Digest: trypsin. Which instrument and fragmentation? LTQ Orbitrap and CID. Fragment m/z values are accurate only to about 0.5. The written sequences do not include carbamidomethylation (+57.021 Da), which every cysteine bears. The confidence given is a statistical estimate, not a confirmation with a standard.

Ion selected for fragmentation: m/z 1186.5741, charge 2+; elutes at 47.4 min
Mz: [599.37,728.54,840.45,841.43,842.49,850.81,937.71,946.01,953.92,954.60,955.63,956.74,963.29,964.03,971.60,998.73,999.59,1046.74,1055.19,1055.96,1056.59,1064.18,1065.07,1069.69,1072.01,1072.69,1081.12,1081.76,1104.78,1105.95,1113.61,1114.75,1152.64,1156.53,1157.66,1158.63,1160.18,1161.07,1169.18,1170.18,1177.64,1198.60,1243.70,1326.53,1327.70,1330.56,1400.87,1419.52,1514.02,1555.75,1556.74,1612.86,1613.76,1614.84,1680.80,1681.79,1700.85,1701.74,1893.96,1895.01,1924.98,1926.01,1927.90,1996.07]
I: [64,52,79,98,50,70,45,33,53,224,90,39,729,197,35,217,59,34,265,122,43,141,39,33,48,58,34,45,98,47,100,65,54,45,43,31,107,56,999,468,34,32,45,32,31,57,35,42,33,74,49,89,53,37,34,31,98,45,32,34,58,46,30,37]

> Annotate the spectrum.
y5 at 599.37, y6 at 728.54, y7 at 841.43, y7 isotope at 842.49, y8 at 954.60, y8 isotope at 955.63, y18++ at 963.29, y19++ at 998.73, b20-H2O++ at 1055.19, b20++ at 1064.18, y9 at 1069.69, y20++ at 1072.01, b21-H2O++ at 1104.78, b21++ or y21-H2O++ at 1113.61, y10 at 1156.53, p-H2O++ at 1177.64, b12-H2O at 1198.60, y11 at 1243.70, y14 at 1555.75, y14 isotope at 1556.74, y15 at 1612.86, y15 isotope at 1613.76, b18-NH3 at 1893.96, b18-NH3 isotope at 1895.01, y18 at 1924.98, y18 isotope at 1926.01, y19 at 1996.07

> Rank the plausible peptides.
QTFAPQSGPQSSSDILEHTDVK, confident